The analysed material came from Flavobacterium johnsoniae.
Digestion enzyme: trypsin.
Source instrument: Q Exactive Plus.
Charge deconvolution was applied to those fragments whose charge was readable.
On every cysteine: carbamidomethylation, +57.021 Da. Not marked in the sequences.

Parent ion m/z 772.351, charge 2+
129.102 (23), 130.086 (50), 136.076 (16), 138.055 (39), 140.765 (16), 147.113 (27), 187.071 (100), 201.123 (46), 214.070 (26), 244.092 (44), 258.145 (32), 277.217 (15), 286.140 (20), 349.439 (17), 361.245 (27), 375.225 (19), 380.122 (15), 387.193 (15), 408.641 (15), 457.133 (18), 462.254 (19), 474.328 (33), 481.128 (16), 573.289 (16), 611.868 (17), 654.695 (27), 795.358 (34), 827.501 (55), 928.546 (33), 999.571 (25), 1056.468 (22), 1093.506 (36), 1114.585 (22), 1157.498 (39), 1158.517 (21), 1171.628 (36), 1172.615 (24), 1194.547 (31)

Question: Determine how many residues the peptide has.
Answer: 14 residues in total.

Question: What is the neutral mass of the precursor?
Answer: 1542.687 Da = 2 × (m/z − 1.00728).

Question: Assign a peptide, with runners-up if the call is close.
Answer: ADVTTNFDM(ox)ASVEK (99%)

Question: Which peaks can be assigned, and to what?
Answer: y1-H2O = 129.102, y1-NH3 = 130.086, y1 = 147.113, b2 = 187.071, a3 = 258.145, b3 = 286.140, y3 = 375.225, b4 = 387.193, y4 = 462.254, y7 = 795.358, y9 = 1056.468, y10 = 1157.498

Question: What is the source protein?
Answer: AsmA-like C-terminal region (SAMN05444388_101196, A0A1M5G061), residues 416 to 429; number of other genes with the same peptide: 1.